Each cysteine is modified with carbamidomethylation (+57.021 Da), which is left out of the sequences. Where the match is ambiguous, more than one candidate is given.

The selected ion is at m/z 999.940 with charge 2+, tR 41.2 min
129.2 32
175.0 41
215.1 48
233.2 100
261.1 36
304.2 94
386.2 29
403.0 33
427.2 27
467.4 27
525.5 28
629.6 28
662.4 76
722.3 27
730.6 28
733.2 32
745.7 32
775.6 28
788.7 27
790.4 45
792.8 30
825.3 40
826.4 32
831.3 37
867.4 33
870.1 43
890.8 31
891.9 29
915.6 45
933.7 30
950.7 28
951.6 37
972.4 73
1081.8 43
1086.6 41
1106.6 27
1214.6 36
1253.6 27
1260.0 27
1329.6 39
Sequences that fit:
  FIYDMDKNFYGWDER (confidence 0.99)
Cleavages seen: 10 of 14; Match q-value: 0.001; Organism: Arabidopsis thaliana; Order not shown by the fragments: F1-I2, D4-M5, G11-D13
Identified fragments: y1+ at 175.0 | y2+ at 304.2 | y5+ at 662.4 | y6+ at 825.3 | y7+ at 972.4 | y8+ at 1086.6 | y9+ at 1214.6 | y10+ at 1329.6 | y12++ at 788.7 | y13++ at 870.1 | b2+ at 261.1 | a2+ at 233.2

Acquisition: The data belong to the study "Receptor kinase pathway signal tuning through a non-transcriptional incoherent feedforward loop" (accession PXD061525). The sample derives from Arabidopsis thaliana. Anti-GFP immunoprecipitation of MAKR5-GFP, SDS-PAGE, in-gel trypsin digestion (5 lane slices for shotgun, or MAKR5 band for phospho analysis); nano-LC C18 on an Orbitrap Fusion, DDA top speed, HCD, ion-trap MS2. Protease for the digest: trypsin. The instrument in this experiment was Orbitrap Fusion. The fragment scans are low resolution (about ±0.5 m/z).